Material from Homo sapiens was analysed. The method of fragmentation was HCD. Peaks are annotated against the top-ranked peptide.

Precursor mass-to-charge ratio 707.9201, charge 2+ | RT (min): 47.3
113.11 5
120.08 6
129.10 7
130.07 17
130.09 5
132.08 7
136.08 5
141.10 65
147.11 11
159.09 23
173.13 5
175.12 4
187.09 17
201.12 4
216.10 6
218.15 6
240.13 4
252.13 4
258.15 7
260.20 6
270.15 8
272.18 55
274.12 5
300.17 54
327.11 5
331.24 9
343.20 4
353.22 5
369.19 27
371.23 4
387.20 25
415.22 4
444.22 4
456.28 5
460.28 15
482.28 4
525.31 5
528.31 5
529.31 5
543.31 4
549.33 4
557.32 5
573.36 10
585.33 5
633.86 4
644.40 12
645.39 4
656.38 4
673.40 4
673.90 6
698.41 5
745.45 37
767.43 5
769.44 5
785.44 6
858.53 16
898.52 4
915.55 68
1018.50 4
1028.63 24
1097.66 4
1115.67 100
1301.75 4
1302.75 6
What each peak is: 129.10 y1-H2O | 130.09 y1-NH3 | 147.11 y1 | 159.09 imm W | 201.12 y2-NH3 | 218.15 y2 | 240.13 internal SLG-H2O | 258.15 internal SLG | 272.18 a2 | 274.12 internal WS | 300.17 b2 | 331.24 y3 | 343.20 internal GITA | 369.19 b3-H2O | 371.23 internal SLGI | 387.20 b3 | 415.22 internal TAIE | 444.22 internal WSLG | 460.28 y4 | 482.28 b4-H2O | 549.33 y11-H2O++ | 557.32 b5 | 573.36 y5 | 644.40 y6 | 745.45 y7 | 858.53 y8 | 898.52 y9-NH3 | 915.55 y9 | 1028.63 y10 | 1097.66 y11-H2O | 1115.67 y11 | 1301.75 y12 | 1302.75 y12 13C
Rank 1: IWSLGITAIELAK
How sure: 99%
Could also be: none found
Modifications: none
Explained intensity: 70%
Bonds covered: 12 of 12
Observed mass: 1413.826 Da